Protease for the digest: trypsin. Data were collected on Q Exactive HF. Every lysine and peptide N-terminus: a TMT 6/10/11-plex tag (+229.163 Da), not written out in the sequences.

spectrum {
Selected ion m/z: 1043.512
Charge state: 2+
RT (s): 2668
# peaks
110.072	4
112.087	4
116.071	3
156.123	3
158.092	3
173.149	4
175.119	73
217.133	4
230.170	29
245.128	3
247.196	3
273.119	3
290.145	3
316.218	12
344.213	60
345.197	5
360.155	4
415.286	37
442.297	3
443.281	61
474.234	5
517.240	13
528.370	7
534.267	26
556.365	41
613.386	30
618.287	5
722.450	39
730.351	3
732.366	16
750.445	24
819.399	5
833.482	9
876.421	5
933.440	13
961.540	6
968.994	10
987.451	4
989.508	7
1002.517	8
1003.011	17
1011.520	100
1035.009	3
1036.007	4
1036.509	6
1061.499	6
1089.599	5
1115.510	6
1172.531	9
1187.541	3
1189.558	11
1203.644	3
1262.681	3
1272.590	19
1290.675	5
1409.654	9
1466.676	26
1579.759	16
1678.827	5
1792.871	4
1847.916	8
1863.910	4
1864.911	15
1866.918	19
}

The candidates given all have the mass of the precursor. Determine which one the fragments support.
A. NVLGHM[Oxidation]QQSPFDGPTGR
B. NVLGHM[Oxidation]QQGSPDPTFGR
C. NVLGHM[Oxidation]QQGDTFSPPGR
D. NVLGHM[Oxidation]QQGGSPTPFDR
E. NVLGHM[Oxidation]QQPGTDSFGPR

Answer: D (NVLGHM[Oxidation]QQGGSPTPFDR).

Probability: 99%
Ions assigned:
175.119  y1
290.145  y2
534.267  y4
732.366  y6
819.399  y7
876.421  y8
933.440  y9
1061.499  y10
1189.558  y11
344.213  b1
443.281  b2
556.365  b3
613.386  b4
750.445  b5
158.092  y1-NH3
273.119  y2-NH3
517.240  y4-NH3
618.287  y5-NH3
1172.531  y11-NH3
1272.590  y12-CH4SO
1409.654  y13-CH4SO
1466.676  y14-CH4SO
1579.759  y15-CH4SO
1678.827  y16-CH4SO
833.482  b6-CH4SO
961.540  b7-CH4SO
1089.599  b8-CH4SO
1203.644  b10-CH4SO
1290.675  b11-CH4SO
1847.916  b16-CH4SO
316.218  a1
415.286  a2
528.370  a3
722.450  a5
1011.520  parent-CH4SO++
1035.009  parent-NH3++
217.133  internal PF-CO
245.128  internal PF
360.155  internal PFD
110.072  imm(H)
112.087  imm(R-NH3)
230.170  cleaved tag